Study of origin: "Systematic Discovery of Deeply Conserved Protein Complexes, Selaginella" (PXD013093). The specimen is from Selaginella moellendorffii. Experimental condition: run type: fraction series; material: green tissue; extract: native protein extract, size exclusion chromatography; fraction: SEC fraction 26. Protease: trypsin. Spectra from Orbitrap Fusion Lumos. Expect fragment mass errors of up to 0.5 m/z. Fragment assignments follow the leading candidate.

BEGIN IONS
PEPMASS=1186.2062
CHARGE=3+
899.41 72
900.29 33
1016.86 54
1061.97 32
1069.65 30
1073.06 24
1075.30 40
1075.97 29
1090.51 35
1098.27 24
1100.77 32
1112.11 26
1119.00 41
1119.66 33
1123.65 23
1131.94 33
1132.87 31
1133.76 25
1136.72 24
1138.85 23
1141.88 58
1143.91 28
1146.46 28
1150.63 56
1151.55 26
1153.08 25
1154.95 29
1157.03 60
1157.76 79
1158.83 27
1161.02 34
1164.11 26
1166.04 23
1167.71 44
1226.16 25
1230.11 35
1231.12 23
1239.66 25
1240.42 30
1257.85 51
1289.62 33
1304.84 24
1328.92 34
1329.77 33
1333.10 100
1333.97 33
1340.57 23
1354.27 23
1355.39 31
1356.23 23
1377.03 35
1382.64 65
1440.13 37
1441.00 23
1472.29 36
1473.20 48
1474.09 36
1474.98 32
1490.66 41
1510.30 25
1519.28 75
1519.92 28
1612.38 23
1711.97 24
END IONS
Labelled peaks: 1333.10: y23++, 1519.28: y27++, 1382.64: y24++, 1150.63: b20++, 1490.66: y26++, 1119.00: y19++, 1075.30: y28+++, 1440.13: y25++, 1289.62: y22++, 1061.97: y18++, 1240.42: y21++, 1510.30: y27-H2O++, 1239.66: y11-H2O, 1612.38: y28++
Peptide call: GFEWGTDVSVENLHQ(deam)DFTHVFTSTFESPEGR
Chance of being right: 0.65
Could also be: GFEWGTDVSVEN(deam)LHQDFTHVFTSTFESPEGR, 0.15
The doubt is over which residue is modified.